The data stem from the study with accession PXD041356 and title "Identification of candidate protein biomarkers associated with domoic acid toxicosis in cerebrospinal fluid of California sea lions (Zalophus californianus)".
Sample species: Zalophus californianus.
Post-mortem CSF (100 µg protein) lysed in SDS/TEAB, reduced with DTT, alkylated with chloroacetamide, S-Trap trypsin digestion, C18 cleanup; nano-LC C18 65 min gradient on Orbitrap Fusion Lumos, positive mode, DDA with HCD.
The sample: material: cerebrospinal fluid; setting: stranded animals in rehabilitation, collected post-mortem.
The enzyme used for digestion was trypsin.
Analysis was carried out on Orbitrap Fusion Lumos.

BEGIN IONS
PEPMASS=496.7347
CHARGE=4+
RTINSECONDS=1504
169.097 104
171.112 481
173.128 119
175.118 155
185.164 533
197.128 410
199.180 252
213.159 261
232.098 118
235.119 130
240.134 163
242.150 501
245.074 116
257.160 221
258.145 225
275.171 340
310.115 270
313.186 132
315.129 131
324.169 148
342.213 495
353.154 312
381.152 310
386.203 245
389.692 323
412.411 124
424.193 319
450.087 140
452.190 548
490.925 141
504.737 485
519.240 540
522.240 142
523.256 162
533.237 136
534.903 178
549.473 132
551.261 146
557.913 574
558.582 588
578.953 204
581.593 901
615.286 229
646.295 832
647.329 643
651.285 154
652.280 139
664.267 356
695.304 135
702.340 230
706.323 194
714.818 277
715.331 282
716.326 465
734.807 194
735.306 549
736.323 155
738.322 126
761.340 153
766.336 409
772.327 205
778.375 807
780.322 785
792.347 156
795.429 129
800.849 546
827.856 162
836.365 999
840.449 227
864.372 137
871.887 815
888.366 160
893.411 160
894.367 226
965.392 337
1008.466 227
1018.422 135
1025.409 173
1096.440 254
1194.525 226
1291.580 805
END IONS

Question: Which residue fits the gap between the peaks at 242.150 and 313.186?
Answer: The residue mass of alanine (A) is 71.037, which matches the gap of 71.036.

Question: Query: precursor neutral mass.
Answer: Applying (m/z − 1.00728) × 4 yields 1982.910 Da.

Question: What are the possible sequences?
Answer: AAVAAGDHPADTEMKDEQK
Probability correct: 99%

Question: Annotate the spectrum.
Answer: 275.171 is y2; 519.240 is y4; 647.329 is y5; 324.169 is y5++; 778.375 is y6; 389.692 is y6++; 1008.466 is y8; 504.737 is y8++; 1194.525 is y10; 1291.580 is y11; 646.295 is y11++; 714.818 is y12++; 800.849 is y14++; 836.365 is y15++; 557.913 is y15+++; 871.887 is y16++; 581.593 is y16+++; 242.150 is b3; 313.186 is b4; 257.160 is y2-H2O; 258.145 is y2-NH3; 386.203 is y3-H2O; 827.856 is y15-NH3++; 169.097 is int PA; 171.112 is int AV; 235.119 is int HP; 245.074 is int DE; 310.115 is int GDH; 315.129 is int AAGD; 381.152 is int AGDH

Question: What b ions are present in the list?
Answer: b3 and b4.

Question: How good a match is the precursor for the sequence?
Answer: Error +4.7 ppm vs. calculated m/z 496.7324.

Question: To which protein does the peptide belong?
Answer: peptidylprolyl isomerase (FKBP4, A0A6J2CYV9), residues 427 to 445.

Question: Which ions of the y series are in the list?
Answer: y2, y4, y5, y6, y8, y10, y11, y12, y14, y15 and y16.